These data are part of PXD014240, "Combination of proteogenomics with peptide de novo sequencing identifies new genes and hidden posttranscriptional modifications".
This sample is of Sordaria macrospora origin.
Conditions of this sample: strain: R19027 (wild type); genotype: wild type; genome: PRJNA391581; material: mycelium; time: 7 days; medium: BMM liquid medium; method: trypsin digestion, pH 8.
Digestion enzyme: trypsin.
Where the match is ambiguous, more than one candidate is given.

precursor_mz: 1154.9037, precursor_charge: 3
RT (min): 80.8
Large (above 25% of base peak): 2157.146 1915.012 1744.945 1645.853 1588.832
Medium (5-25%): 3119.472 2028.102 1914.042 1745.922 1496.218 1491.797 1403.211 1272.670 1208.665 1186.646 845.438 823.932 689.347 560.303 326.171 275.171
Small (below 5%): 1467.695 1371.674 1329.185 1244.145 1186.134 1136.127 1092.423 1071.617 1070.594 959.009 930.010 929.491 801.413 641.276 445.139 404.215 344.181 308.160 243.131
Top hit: ETIEGEM(ox)NGDTIEIGIVGPPADHLLGVEGVEGAK - very high
Modified residues: oxidation on M7
Matched intensity: 85%
Backbone bonds with an ion: 18 of 33
Identified fragments: [(275.171, "y3"), (326.171, "b3-H2O"), (344.181, "b3"), (404.215, "y4"), (560.303, "y6"), (641.276, "b6-H2O"), (689.347, "y7"), (845.438, "y9"), (929.491, "y19^2+"), (1071.617, "y11"), (1092.423, "b10"), (1186.134, "y24^2+"), (1186.646, "y24^2+ isotope"), (1208.665, "y12"), (1329.185, "y27^2+"), (1491.797, "y15"), (1588.832, "y16"), (1645.853, "y17"), (1744.945, "y18"), (1915.012, "y20"), (2028.102, "y21"), (2157.146, "y22"), (3119.472, "y31")]